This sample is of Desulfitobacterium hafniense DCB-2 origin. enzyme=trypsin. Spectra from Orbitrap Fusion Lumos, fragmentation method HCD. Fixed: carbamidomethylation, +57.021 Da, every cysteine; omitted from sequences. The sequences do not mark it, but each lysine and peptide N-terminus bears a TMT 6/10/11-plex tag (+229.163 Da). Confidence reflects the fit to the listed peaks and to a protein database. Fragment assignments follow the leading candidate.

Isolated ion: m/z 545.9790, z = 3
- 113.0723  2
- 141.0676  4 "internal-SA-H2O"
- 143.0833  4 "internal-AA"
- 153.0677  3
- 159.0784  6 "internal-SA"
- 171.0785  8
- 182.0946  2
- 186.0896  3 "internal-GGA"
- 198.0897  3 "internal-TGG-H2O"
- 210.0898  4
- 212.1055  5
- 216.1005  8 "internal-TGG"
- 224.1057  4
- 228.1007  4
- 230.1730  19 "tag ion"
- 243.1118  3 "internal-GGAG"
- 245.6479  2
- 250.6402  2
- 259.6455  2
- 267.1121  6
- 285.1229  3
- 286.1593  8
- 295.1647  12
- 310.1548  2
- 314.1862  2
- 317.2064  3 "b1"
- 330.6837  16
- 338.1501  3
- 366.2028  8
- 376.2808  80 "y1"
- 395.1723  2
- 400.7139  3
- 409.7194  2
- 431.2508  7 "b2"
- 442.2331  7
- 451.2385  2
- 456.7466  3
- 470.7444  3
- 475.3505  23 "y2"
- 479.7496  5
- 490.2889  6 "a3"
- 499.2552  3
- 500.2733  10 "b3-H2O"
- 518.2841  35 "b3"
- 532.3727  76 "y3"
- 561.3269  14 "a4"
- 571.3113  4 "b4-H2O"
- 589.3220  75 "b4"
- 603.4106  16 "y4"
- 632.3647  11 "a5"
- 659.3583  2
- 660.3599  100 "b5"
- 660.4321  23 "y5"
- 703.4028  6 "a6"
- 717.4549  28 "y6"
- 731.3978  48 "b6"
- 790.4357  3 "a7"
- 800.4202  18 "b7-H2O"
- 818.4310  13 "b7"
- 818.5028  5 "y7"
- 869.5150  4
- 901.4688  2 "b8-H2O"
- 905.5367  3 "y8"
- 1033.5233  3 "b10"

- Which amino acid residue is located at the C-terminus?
  K, lysine.

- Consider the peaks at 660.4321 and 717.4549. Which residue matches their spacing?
  Subtraction gives 57.0228, which matches the residue mass of glycine (G) (57.0215).

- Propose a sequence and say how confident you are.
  {"SNSAAASTGGAGVK": "99%"}

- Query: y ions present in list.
  y1, y2, y3, y4, y5, y6, y7 and y8.

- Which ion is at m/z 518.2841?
  That peak, m/z 518.2841, is b3: the first 3 residues (SNS), charge 1+.

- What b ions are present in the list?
  b1, b2, b3, b4, b5, b6, b7 and b10.